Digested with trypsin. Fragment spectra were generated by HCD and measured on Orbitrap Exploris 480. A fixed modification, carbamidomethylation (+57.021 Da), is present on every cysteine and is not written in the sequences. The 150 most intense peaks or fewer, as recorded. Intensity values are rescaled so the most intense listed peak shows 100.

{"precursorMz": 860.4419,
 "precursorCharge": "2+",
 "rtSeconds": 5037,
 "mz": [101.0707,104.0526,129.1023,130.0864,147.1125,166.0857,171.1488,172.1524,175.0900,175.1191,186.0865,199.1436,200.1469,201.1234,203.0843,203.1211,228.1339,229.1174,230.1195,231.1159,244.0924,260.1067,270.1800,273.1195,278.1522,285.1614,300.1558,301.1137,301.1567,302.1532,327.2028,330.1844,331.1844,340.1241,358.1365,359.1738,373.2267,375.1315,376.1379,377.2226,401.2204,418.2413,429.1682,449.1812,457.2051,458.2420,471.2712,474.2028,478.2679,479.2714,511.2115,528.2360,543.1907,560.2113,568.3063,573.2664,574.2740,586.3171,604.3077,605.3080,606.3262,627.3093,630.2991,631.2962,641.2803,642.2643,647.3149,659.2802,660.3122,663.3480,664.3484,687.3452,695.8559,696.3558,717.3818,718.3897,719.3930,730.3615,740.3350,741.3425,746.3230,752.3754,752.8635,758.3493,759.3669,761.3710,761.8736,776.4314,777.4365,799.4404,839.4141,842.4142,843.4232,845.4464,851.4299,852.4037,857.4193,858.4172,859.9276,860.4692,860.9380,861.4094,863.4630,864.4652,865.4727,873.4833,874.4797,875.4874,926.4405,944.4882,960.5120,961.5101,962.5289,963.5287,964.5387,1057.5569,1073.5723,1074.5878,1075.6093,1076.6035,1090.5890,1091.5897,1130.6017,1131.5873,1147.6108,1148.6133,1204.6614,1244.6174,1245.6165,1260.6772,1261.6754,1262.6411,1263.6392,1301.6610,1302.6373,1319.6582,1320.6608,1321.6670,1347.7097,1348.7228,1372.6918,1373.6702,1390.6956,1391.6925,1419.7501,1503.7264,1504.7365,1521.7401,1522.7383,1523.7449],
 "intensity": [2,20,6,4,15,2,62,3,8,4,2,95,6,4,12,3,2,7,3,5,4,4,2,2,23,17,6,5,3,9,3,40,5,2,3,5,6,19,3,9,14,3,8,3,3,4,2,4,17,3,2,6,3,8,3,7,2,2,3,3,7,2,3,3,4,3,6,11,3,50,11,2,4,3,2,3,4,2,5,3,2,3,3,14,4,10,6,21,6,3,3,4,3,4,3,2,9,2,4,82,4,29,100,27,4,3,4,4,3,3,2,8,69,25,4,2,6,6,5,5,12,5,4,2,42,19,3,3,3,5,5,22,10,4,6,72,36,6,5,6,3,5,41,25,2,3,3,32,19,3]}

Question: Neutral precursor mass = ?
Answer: A neutral mass of 1718.869 Da follows from (m/z − 1.00728) × 2.

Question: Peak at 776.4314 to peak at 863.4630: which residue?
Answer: The gap is 87.0316, which matches serine (S), residue mass 87.0320.

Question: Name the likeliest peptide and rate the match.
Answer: VVMAGDGQVSLGQTVMK (prob. 0.99)

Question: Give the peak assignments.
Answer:
imm Q: 101.0707
imm M: 104.0526
y1-H2O: 129.1023
y1-NH3: 130.0864
y1: 147.1125
a2: 171.1488
a2 isotope: 172.1524
int. MA-CO: 175.0900
int. GQ: 186.0865
b2: 199.1436
b2 isotope: 200.1469
int. SL: 201.1234
int. MA: 203.0843
int. VM-CO: 203.1211
int. QV: 228.1339
int. VM: 231.1159
int. AGD: 244.0924
int. MAG: 260.1067
y2: 278.1522
int. DGQ: 301.1137
int. VMA: 302.1532
b3: 330.1844
b3 isotope: 331.1844
int. GDGQ: 358.1365
int. VMAG: 359.1738
a4: 373.2267
int. MAGD: 375.1315
int. MAGD isotope: 376.1379
y3: 377.2226
b4: 401.2204
b5: 458.2420
y4: 478.2679
y4 isotope: 479.2714
b6: 573.2664
b6 isotope: 574.2740
y5: 606.3262
y6: 663.3480
y6 isotope: 664.3484
y14-NH3 2+: 687.3452
y14 2+: 695.8559
y14 2+ isotope: 696.3558
b8-H2O: 740.3350
b8-H2O isotope: 741.3425
y15-NH3 2+: 752.8635
b8: 758.3493
y15 2+: 761.3710
y15 2+ isotope: 761.8736
y7: 776.4314
y7 isotope: 777.4365
y8-H2O: 845.4464
p-H2O 2+: 851.4299
b9: 857.4193
b9 isotope: 858.4172
y8: 863.4630
y8 isotope: 864.4652
y8 2nd isotope: 865.4727
b10-H2O: 926.4405
y9: 962.5289
y9 isotope: 963.5287
y9 2nd isotope: 964.5387
y10-NH3: 1073.5723
y10: 1090.5890
y10 isotope: 1091.5897
y11: 1147.6108
y11 isotope: 1148.6133
y12-H2O: 1244.6174
y12-NH3: 1245.6165
y12: 1262.6411
y12 isotope: 1263.6392
y13-NH3: 1302.6373
y13: 1319.6582
y13 isotope: 1320.6608
y13 2nd isotope: 1321.6670
y14-H2O: 1372.6918
y14-NH3: 1373.6702
y14: 1390.6956
y14 isotope: 1391.6925
y15-H2O: 1503.7264
y15-H2O isotope: 1504.7365
y15: 1521.7401
y15 isotope: 1522.7383
y15 2nd isotope: 1523.7449

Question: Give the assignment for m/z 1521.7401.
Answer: That peak, m/z 1521.7401, is y15: the last 15 residues (MAGDGQVSLGQTVMK), charge 1+.

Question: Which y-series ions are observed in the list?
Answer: y1, y2, y3, y4, y5, y6, y7, y8, y9, y10, y11, y12, y13, y14 and y15.

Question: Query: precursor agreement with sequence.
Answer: The m/z should be 860.4420 in theory, so the error is -0.2 ppm.